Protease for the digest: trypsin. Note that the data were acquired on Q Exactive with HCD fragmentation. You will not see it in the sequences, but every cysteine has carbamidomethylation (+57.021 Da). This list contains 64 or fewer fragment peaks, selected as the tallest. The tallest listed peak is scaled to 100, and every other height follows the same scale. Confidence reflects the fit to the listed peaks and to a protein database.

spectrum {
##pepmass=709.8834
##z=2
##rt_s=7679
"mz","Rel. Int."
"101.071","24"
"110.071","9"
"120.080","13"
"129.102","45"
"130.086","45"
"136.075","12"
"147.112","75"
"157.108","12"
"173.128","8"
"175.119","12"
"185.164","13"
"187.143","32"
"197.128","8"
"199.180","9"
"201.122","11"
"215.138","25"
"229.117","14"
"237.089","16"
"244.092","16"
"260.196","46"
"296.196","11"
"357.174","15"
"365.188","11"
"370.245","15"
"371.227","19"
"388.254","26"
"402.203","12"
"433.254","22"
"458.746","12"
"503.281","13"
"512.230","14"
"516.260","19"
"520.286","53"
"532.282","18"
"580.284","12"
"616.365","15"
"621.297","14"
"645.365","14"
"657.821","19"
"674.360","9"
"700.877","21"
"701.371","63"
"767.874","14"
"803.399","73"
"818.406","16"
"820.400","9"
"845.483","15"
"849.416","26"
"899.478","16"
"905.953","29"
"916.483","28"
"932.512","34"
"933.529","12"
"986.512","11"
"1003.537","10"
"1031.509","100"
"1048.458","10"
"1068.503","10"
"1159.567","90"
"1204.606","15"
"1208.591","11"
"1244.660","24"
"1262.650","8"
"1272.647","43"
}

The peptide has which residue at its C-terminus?
Lysine, symbol K.

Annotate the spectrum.
1031.51 is b9; 1159.57 is b10; 147.11 is y1; 803.40 is b7; 701.37 is p-NH3++; 520.29 is b4; 260.20 is y2; 130.09 is y1-NH3; 129.10 is y1-H2O; 1272.65 is b11; 916.48 is b8; 388.25 is y3; 101.07 is immonium Q; 1244.66 is a11; 433.25 is b3; 700.88 is p-H2O++; 516.26 is b9++; 371.23 is y3-NH3; 244.09 is int DQ; 899.48 is y8; 616.37 is y5; 357.17 is int LDQ; 370.25 is y3-H2O; 229.12 is int LD; 512.23 is int PGELD; 503.28 is y4; 580.28 is b10++; 136.08 is immonium Y; 402.20 is b7++; 458.75 is b8++; 986.51 is y9; 201.12 is int LS; 674.36 is b6; 173.13 is int LS-CO; 1262.65 is y11

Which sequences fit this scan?
RYLSPGELDQIK - secure

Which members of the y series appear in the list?
y1, y2, y3, y4, y5, y8, y9 and y11.

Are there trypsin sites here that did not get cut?
1; cleavage was missed after R1.

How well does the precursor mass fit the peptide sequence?
-3.0 ppm, based on a calculated m/z of 709.8855.